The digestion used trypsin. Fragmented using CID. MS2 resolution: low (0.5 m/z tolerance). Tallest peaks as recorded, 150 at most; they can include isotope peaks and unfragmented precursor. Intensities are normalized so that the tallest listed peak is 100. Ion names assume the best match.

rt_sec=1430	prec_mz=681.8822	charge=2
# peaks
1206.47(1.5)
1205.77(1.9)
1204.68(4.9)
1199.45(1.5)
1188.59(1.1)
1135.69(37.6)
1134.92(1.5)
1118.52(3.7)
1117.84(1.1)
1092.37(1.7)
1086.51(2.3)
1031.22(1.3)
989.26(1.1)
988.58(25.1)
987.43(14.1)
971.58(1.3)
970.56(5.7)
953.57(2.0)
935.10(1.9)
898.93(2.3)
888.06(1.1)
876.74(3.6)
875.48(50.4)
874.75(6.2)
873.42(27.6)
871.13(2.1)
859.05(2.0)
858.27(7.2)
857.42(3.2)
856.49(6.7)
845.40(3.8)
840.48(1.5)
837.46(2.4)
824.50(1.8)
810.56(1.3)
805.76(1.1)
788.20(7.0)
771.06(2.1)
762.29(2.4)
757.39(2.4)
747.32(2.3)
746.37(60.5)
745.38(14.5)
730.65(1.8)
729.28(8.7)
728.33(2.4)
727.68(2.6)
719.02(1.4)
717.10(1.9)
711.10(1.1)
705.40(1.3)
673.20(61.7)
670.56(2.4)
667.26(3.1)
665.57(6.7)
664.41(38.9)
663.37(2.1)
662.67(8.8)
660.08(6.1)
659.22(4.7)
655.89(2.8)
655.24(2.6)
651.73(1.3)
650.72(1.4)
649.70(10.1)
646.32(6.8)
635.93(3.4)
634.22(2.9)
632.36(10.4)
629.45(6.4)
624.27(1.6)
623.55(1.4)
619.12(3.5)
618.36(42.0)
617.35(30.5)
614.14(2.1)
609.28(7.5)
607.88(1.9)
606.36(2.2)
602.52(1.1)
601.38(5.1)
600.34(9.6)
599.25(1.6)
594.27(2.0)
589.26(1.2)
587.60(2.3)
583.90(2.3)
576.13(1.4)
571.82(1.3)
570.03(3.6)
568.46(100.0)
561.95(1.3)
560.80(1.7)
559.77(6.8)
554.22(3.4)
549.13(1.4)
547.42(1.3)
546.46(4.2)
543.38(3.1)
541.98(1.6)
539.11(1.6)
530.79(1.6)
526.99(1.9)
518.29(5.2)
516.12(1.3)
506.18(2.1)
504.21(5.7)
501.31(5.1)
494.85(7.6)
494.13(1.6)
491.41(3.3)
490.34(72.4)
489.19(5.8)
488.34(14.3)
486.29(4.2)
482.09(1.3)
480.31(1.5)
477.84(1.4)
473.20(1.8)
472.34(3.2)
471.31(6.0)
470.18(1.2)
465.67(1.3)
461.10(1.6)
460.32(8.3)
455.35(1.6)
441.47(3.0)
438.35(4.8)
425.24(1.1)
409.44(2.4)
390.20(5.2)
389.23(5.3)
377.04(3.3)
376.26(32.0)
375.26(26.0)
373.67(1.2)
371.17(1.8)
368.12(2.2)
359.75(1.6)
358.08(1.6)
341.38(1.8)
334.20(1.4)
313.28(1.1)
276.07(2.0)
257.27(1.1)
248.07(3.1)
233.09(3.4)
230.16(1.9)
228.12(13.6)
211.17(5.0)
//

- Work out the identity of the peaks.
  y1 at 376.26; y2 at 490.34; y3 at 618.36; y4 at 746.37; y5 at 875.48; y6 at 988.58; y7 at 1135.69; y7++ at 568.46; y8++ at 632.36; b2 at 228.12; b3 at 375.26; b4 at 488.34; b5 at 617.35; b6 at 745.38; b7 at 873.42; b8 at 987.43; b2-NH3 at 211.17; b4-NH3 at 471.31; b7-NH3 at 856.49; a4 at 460.32; a7 at 845.40; b5-NH3 or y3-H2O at 600.34; prec-H2O++ at 673.20; b4 13C at 489.19; y2 13C at 491.41; y4 13C at 747.32

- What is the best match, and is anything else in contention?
  * VQFLEQQNK(+229.16) (confident, 99%)